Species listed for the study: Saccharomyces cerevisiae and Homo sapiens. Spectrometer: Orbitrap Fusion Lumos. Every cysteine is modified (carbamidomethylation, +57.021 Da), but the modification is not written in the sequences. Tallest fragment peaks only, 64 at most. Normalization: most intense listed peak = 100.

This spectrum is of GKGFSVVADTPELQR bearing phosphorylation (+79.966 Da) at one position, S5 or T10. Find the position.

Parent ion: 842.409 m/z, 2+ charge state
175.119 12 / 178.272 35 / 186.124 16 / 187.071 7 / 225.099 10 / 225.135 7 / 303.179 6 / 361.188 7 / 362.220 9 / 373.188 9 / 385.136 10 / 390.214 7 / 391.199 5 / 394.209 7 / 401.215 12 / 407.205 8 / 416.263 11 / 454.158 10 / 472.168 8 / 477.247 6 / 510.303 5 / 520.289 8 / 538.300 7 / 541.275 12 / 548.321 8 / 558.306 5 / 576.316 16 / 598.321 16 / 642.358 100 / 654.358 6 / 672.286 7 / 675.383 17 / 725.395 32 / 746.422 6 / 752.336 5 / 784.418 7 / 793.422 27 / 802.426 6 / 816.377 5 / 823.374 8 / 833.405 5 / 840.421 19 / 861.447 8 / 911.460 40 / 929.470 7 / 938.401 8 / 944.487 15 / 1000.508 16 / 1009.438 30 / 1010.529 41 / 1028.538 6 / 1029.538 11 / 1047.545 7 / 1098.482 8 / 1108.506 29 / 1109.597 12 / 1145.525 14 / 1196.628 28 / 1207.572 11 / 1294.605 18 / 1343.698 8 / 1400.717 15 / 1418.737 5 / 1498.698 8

Site = T10; peptide = GKGFSVVADT[Phospho]PELQR. Supporting ion data: b7 at 675.383, y8 at 1009.438 and y9 at 1108.506. Fit: T10, not S5.

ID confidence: confident, 99%
Identified fragments:
175.119 y1
186.124 b2
187.071 int. AD
225.135 b3-H2O
303.179 y2
362.220 a4
373.188 b4-NH3
390.214 b4
391.199 int. GFSV
416.263 y3
477.247 b5
548.321 a6
558.306 b6-H2O
576.316 b6
642.358 y5
675.383 b7
725.395 y6-H3PO4
746.422 b8
793.422 p-H3PO4++
823.374 y6
833.405 p-H2O++
840.421 y7-H3PO4
861.447 b9
911.460 y8-H3PO4
938.401 y7
944.487 b10-H3PO4
1009.438 y8
1010.529 y9-H3PO4
1108.506 y9
1109.597 y10-H3PO4
1196.628 y11-H3PO4
1207.572 y10
1294.605 y11
1343.698 y12-H3PO4
1400.717 y13-H3PO4
1498.698 y13